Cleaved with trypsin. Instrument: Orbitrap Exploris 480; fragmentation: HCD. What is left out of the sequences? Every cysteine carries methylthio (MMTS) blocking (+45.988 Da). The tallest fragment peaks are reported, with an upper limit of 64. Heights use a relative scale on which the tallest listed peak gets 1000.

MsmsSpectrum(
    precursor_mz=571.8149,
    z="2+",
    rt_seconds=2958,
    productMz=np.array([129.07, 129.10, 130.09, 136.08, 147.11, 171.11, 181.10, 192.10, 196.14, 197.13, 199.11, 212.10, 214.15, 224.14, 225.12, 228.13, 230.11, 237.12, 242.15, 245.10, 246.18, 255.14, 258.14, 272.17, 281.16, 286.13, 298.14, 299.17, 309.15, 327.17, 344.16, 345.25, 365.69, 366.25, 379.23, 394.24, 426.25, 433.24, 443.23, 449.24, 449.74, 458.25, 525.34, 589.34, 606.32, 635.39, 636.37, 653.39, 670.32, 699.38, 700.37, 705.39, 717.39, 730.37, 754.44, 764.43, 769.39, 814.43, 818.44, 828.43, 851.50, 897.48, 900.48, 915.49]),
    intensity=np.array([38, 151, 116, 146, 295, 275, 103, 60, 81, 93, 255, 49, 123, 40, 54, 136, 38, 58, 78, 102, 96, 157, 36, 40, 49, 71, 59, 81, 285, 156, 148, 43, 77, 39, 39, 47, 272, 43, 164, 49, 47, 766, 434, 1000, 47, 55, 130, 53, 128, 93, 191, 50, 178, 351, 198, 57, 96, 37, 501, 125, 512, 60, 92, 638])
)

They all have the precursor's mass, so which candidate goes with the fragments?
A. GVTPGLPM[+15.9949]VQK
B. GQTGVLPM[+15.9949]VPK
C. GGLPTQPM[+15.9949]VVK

Candidate C. Matched b and y ion counts: 3 for A, 3 for B and 9 for C.

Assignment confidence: very high, 99%
Identified fragments: y1 = 147.11 | y2 = 246.18 | y3 = 345.25 | y5 = 589.34 | y6 = 717.39 | y7 = 818.44 | y8 = 915.49 | y8++ = 458.25 | b3 = 228.13 | y1-H2O = 129.10 | y1-NH3 = 130.09 | y5-CH4SO = 525.34 | y6-CH4SO = 653.39 | y6-NH3 = 700.37 | y7-CH4SO = 754.44 | y8-CH4SO = 851.50 | y8-H2O = 897.48 | y8-CH4SO++ = 426.25 | y8-H2O++ = 449.24 | y8-NH3++ = 449.74 | int(GL) = 171.11 | int(PT-H2O) = 181.10 | int(PT) = 199.11 | int(TQ-H2O) = 212.10 | int(TQ) = 230.11 | int(PM[+15.9949]) = 245.10 | int(PTQ-H2O) = 309.15 | int(PTQ) = 327.17 | int(PM[+15.9949]V) = 344.16 | int(PM[+15.9949]VV) = 443.23 | int(PTQPM[+15.9949]V) = 670.32